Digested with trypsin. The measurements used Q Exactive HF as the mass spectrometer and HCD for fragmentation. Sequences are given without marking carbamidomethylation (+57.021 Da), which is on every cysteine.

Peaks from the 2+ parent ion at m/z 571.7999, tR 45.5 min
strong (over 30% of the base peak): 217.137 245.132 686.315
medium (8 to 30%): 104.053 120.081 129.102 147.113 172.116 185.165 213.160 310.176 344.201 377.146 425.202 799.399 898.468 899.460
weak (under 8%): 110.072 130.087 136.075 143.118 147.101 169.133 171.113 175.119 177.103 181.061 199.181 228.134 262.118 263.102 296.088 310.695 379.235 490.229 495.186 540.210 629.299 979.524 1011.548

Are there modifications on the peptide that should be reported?
No.

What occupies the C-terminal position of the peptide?
Lysine, K.

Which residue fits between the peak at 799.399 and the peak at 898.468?
The gap comes to 99.069. The residue that fits is valine (V), residue mass 99.068.

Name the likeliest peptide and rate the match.
MLVIGGFDYK (0.99)

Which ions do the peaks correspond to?
147.113 -> y_1; 310.176 -> y_2; 425.202 -> y_3; 629.299 -> y_5; 686.315 -> y_6; 799.399 -> y_7; 898.468 -> y_8; 1011.548 -> y_9; 245.132 -> b_2; 344.201 -> b_3; 129.102 -> y_1-H2O; 130.087 -> y_1-NH3; 217.137 -> a_2; 143.118 -> int(IG-CO); 171.113 -> int(IG); 185.165 -> int(LV-CO); 213.160 -> int(LV); 228.134 -> int(IGG); 262.118 -> int(GGF); 263.102 -> int(FD); 377.146 -> int(GGFD); 104.053 -> imm(M); 120.081 -> imm(F); 136.075 -> imm(Y)

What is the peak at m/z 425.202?
At m/z 425.202 the ion is y_3, which denotes the last 3 residues (DYK), charge 1+.

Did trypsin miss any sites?
Zero missed sites.